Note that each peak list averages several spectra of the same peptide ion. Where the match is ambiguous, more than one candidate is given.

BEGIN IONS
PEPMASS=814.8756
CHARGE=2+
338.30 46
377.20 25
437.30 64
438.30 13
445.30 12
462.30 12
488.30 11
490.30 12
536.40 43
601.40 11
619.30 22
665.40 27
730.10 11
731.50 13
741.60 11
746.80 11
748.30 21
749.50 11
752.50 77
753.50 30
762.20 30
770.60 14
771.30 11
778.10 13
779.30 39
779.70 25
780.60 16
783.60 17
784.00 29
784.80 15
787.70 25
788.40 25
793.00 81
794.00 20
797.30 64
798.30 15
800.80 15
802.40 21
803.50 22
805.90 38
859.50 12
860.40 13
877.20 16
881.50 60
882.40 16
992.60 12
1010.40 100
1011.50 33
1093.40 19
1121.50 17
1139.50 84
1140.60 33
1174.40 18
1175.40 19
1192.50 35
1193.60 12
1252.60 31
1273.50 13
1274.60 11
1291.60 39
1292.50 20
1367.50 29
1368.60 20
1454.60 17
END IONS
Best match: FNDLEEESEVVYR
Confidence in the match: very strong
Mods: none
Calculated monoisotopic mass: 1627.7366 Da
Share of listed intensity explained: 58%
Protein: Uncharacterized protein C1565.05 (SPAC1565.05, Q9P3A9)
Position in protein: 108-120
Marked peaks: 1010.40 -> y8, 1139.50 -> y9, 752.50 -> y6, 437.30 -> y3, 881.50 -> y7, 338.30 -> y2, 536.40 -> y4, 1291.60 -> b11, 805.90 -> prec-H2O++, 1192.50 -> b10, 1140.60 -> y9 iso1, 1011.50 -> y8 iso1, 1252.60 -> y10, 753.50 -> y6 iso1, 665.40 -> y5, 377.20 -> b3, 619.30 -> b5, 748.30 -> b6, 1292.50 -> b11 iso1, 1093.40 -> b9, 1121.50 -> y9-H2O, 1454.60 -> b12, 882.40 -> y7 iso1, 438.30 -> y3 iso1, 860.40 -> b7-NH3, 1273.50 -> b11-H2O, 1193.60 -> b10 iso1, 490.30 -> b4, 462.30 -> a4, 741.60 -> y12++

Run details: The sample was sourced from Schizosaccharomyces pombe. Which fragmentation method? CID. Expect fragment mass errors of up to 0.5 m/z.